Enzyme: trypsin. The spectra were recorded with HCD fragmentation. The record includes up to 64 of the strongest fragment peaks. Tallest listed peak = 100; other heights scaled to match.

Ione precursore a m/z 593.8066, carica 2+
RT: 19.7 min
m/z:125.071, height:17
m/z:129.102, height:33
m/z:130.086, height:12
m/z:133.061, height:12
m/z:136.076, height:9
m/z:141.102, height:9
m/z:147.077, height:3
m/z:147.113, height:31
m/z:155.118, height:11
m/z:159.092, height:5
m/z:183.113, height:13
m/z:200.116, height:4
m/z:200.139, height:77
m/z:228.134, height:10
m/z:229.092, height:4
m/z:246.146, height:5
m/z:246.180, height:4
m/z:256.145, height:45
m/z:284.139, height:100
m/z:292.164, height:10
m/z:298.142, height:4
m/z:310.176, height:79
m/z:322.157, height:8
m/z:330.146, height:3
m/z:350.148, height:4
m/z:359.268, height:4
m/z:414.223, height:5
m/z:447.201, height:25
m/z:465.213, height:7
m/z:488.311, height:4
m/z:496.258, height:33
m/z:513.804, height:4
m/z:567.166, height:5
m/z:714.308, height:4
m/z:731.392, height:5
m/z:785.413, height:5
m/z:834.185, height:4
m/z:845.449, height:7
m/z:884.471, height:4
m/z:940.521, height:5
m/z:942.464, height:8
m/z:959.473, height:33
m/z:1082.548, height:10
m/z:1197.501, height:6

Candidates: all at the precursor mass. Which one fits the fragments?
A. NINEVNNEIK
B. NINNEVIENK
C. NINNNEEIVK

NINNNEEIVK, choice C. Matched b and y ion counts: 4 for A, 5 for B and 8 for C.

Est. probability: 99%
Fragment matches: 200.139 is a(2), 129.102 is y(1)-H2O, 959.473 is y(8), 147.113 is y(1), 130.086 is y(1)-NH3, 228.134 is b(2), 942.464 is y(8)-NH3, 845.449 is y(7), 414.223 is y(7)-H2O^2, 731.392 is y(6), 488.311 is y(4), 246.180 is y(2), 359.268 is y(3)